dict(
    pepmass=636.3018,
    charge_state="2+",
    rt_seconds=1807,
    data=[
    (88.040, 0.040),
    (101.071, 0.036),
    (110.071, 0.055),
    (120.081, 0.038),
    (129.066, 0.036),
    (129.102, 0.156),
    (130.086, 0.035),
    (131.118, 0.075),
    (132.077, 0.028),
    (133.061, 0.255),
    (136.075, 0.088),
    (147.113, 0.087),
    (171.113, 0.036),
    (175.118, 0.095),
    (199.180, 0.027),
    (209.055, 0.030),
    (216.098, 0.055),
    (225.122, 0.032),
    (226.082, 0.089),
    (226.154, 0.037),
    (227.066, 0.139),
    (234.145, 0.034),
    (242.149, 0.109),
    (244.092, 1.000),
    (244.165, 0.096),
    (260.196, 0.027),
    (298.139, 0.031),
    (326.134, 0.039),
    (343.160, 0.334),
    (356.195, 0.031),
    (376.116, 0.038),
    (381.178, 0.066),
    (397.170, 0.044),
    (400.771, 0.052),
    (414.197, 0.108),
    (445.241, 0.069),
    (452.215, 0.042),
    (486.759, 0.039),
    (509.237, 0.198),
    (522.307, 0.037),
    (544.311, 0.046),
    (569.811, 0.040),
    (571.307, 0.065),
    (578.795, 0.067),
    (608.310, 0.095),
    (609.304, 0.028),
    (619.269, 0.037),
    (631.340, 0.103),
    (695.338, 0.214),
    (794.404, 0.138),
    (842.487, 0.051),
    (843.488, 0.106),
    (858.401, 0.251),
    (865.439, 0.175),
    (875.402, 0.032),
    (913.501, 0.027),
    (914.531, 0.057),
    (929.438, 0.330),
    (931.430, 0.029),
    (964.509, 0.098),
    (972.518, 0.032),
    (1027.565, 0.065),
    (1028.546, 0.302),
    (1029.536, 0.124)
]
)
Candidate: DQVAYSVGAM(ox)SK
Confidence: 0.99
Modifications: oxidation on M10 | Molecular formula: C53H86N14O20S | Calculated monoisotopic mass: 1270.5864 Da | Precursor error: +2.1 ppm | Matched intensity: 66% | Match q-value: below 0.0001 | Precursor neutral mass: 1270.589 Da | Residues whose order the peaks leave open: D1-Q2
Interpreted peaks:
* 147.113 = y1
* 234.145 = y2
* 381.178 = y3
* 452.215 = y4
* 509.237 = y5
* 608.310 = y6
* 695.338 = y7
* 858.401 = y8
* 929.438 = y9
* 244.092 = b2
* 343.160 = b3
* 414.197 = b4
* 129.102 = y1-H2O
* 130.086 = y1-NH3
* 445.241 = y5-CH4SO
* 544.311 = y6-CH4SO
* 631.340 = y7-CH4SO
* 794.404 = y8-CH4SO
* 865.439 = y9-CH4SO
* 964.509 = y10-CH4SO
* 226.082 = b2-H2O
* 227.066 = b2-NH3
* 326.134 = b3-NH3
* 397.170 = b4-NH3
* 88.040 = a1
* 216.098 = a2
* 129.066 = internal GA
* 171.113 = internal VA
* 101.071 = imm. Q
* 136.075 = imm. Y

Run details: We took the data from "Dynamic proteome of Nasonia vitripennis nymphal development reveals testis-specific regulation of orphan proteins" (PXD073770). Organism(s): Nasonia vitripennis. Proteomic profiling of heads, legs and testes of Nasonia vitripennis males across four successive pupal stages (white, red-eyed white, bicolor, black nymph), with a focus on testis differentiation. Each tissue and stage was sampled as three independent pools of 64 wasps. The digesting enzyme was trypsin. Instrument = Q Exactive HF.